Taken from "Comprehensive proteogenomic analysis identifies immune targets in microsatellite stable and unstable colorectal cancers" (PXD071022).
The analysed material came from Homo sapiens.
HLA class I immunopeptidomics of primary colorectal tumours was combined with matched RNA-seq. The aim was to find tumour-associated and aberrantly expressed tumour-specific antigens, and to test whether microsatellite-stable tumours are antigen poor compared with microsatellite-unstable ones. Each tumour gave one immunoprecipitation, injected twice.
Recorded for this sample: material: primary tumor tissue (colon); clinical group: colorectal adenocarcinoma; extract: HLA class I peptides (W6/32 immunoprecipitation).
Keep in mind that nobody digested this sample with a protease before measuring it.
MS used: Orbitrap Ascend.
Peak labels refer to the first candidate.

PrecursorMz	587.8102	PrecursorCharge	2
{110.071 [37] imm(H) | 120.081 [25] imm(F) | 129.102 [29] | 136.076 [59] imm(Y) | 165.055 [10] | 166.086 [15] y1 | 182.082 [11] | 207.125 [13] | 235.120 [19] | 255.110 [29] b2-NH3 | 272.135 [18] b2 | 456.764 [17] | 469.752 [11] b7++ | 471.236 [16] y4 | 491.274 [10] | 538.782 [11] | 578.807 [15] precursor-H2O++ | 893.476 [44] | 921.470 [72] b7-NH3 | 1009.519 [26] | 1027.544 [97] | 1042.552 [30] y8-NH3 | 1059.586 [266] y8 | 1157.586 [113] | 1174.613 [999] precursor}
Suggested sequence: DRYLRPHAF 99%
Modified residues: none
Chemical formula: C54H79N17O13
Calculated mass: 1173.6043 Da
Mass error: +1.3 ppm
Explained intensity: 80%
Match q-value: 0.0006
Taxon: Homo sapiens